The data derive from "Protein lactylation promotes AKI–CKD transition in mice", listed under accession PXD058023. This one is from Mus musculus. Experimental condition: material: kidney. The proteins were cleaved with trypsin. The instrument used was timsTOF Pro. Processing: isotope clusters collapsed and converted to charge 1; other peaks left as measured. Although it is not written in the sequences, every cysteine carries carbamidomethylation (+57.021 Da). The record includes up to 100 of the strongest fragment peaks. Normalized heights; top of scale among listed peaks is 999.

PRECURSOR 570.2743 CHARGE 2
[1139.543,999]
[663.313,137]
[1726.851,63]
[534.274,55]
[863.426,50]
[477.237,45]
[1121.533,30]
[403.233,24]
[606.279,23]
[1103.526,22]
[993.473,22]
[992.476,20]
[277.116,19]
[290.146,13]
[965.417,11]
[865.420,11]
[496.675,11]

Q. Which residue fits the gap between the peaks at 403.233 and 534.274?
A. Gap: 131.041 | Match: methionine (M) | Residue mass: 131.040

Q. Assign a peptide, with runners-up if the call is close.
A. FEK[Lactyl]EMIDR
Confidence: 90%

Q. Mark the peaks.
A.
1139.543,prec
663.313,y5
534.274,y4
863.426,y6
477.237,b3
403.233,y3
606.279,b4
993.473,y7 13C
992.476,y7
277.116,b2
290.146,y2
965.417,b7